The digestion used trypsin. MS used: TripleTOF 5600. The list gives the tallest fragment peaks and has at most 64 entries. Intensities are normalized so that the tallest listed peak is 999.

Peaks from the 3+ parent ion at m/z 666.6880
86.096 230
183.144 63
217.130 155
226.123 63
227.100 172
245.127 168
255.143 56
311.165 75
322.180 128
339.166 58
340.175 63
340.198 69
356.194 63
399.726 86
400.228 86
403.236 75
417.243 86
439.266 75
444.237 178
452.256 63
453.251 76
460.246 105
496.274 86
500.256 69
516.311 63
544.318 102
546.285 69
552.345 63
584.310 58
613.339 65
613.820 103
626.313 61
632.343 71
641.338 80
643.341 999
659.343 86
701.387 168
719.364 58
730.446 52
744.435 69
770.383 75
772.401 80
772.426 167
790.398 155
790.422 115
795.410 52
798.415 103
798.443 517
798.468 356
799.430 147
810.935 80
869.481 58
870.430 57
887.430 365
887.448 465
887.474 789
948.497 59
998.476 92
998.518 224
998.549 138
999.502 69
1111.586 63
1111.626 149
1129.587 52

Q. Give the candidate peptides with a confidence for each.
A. YGPLLDLPELPFPELER (confident)

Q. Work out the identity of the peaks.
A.
- 86.096: immonium L/I
- 245.127: int(PF)
- 322.180: y5^2
- 417.243: y3
- 444.237: y7^2
- 544.318: b5
- 546.285: y4
- 584.310: int(PELPF)
- 613.820: y10^2
- 626.313: y5-NH3
- 641.338: b6-H2O
- 643.341: y5
- 659.343: b6
- 719.364: y12-NH3^2
- 744.435: a7
- 772.401: y6-H2O
- 772.426: b7
- 790.398: y6
- 869.481: b8
- 870.430: y7-NH3
- 887.474: y7
- 998.518: b9
- 1111.586: b10
- 1129.587: y9

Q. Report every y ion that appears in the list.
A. y3, y4, y5, y6, y7, y9 and y10.

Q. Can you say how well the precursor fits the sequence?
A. A theoretical m/z of 666.6909 puts the error at -4.4 ppm.